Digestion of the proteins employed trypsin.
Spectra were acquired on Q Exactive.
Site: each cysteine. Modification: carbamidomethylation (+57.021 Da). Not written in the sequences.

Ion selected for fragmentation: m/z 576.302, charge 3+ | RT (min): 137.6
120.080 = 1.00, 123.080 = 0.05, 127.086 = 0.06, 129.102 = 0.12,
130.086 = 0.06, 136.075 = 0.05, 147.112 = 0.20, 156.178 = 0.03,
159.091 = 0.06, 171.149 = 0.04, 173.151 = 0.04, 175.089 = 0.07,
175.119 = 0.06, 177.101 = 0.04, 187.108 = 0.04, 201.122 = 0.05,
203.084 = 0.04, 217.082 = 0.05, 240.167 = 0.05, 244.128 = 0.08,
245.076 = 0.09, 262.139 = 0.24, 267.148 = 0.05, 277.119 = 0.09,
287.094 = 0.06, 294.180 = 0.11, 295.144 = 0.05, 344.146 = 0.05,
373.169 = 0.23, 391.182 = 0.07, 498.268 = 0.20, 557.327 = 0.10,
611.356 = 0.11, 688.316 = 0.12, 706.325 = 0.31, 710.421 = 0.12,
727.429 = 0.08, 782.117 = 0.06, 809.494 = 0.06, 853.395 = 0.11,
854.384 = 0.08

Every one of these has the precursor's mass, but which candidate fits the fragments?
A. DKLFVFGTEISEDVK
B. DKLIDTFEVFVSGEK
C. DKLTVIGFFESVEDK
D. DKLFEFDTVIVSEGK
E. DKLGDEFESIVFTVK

C, DKLTVIGFFESVEDK.

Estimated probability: 99%
Assigned peaks:
120.08 imm(F)
129.10 y(1)-H2O
130.09 y(1)-NH3
147.11 y(1)
187.11 int. SV
201.12 int. TV
217.08 int. ES
244.13 b(2)
245.08 int. ED
262.14 y(2)
267.15 int. FF-CO
277.12 int. FE
295.14 int. FF
344.15 int. VED
373.17 y(3)-H2O
391.18 y(3)
557.33 b(5)
688.32 y(6)-H2O
706.33 y(6)
727.43 b(7)
853.40 y(7)